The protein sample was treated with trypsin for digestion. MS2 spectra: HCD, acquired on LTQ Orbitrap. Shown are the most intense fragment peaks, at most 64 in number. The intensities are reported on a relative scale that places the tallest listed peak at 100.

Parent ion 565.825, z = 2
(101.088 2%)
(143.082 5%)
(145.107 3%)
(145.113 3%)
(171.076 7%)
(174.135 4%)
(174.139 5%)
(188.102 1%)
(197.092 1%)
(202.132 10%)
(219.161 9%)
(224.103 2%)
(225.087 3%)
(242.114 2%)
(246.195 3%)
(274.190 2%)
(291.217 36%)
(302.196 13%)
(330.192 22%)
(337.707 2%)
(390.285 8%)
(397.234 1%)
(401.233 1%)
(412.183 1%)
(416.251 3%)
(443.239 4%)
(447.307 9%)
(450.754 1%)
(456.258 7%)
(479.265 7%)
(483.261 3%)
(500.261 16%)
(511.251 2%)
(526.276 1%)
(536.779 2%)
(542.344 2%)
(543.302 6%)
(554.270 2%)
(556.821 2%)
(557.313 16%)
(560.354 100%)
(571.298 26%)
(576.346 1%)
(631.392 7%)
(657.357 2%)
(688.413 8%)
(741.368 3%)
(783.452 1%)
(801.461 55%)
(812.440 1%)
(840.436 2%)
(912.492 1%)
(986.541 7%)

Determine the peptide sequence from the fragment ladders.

The precursor is at m/z 565.825, its charge is 2+, and its neutral mass is 1129.635 Da.

We read the y series from the C-terminus, starting from water plus a proton (19.018):
y1 291.217: +272.199 = K(+144.10)
y2 390.285: +99.068 = V
y3 447.307: +57.022 = G
y4 560.354: +113.047 = P(+15.99)
y5 631.392: +71.038 = A
y6 688.413: +57.021 = G
y7 801.461: +113.048 = P(+15.99)
Last y -> MH+ (whole peptide): 329.18 = a gap, perhaps A + N, or G + Q, after taking off the terminal +144.10

b series (read from the N-terminus; start 1.007, a proton):
b1 202.132: +201.125 = G with the terminal +144.10
b2 330.192: +128.060 = Q
b3 443.239: +113.047 = P(+15.99)
b4 500.261: +57.022 = G
b5 571.298: +71.037 = A
b ion 741.368: +170.070 = a gap (residues unknown)
b ion 840.436: +99.068 = V
Difference between MH+ less water and the last b ion: 272.20 = K(+144.10)

The assignment is (itraq4)-GQP(ox)GAP(ox)GVK(itraq4), and calculation gives its mass as 1129.634 Da.

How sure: 90%
Fragment annotation:
143.08 → int. P(ox)G-CO
171.08 → int. P(ox)G
174.14 → a1
202.13 → b1
242.11 → int. QP(ox)
274.19 → y1-NH3
291.22 → y1
302.20 → a2
330.19 → b2
390.29 → y2
401.23 → y7²⁺
412.18 → int. P(ox)GAP(ox)G
443.24 → b3
447.31 → y3
500.26 → b4
511.25 → int. P(ox)GAP(ox)GV
542.34 → y4-H2O
543.30 → a5
554.27 → b5-NH3
556.82 → p-H2O²⁺
557.31 → p-NH3²⁺
560.35 → y4
571.30 → b5
631.39 → y5
688.41 → y6
741.37 → b7
801.46 → y7
812.44 → a8
840.44 → b8
912.49 → y8-NH3